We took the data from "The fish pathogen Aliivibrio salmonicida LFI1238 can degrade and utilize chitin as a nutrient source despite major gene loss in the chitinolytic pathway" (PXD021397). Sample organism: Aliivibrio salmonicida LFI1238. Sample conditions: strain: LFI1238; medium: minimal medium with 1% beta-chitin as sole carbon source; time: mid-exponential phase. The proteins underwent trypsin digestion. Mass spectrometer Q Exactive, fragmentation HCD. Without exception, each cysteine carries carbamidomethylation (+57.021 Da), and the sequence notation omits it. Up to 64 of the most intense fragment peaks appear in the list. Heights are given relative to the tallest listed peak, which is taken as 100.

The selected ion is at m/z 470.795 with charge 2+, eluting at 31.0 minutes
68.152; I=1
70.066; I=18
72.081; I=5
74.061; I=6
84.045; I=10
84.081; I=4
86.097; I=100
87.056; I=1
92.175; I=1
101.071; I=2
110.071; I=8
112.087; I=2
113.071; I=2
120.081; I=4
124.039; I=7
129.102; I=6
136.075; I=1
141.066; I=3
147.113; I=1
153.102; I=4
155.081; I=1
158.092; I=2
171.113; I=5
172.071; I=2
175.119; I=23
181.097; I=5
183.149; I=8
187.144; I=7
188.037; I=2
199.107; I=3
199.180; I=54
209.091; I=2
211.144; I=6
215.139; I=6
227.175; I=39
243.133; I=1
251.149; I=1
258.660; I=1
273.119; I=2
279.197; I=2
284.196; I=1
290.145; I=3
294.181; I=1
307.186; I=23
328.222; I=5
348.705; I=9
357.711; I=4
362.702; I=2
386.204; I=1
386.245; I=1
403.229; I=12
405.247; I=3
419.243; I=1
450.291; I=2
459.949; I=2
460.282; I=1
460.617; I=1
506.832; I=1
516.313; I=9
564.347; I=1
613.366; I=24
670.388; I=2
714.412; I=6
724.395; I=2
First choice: LLTPIIDR
Posterior probability: 0.99
Not ruled out: none close
Modifications: none
Monoisotopic mass: 939.5753 Da
Matched intensity: 81%
Cleavages seen: 6 of 7
Source protein: Periplasmic protein involved in polysaccharide export (VSAL_I0277, B6EPI2)
Order not shown by the fragments: none
Fragment annotation: 175.119 -> y1; 290.145 -> y2; 403.229 -> y3; 516.313 -> y4; 258.660 -> y4++; 613.366 -> y5; 307.186 -> y5++; 714.412 -> y6; 357.711 -> y6++; 227.175 -> b2; 328.222 -> b3; 158.092 -> y1-NH3; 273.119 -> y2-NH3; 386.204 -> y3-NH3; 348.705 -> y6-H2O++; 405.247 -> y7-H2O++; 199.180 -> a2; 171.113 -> int. TP-CO; 181.097 -> int. TP-H2O; 183.149 -> int. PI-CO; 187.144 -> int. LT-CO; 199.107 -> int. TP; 211.144 -> int. PI; 215.139 -> int. LT; 70.066 -> Imm-P; 74.061 -> Imm-T; 86.097 -> Imm-L/I; 112.087 -> Imm-R-NH3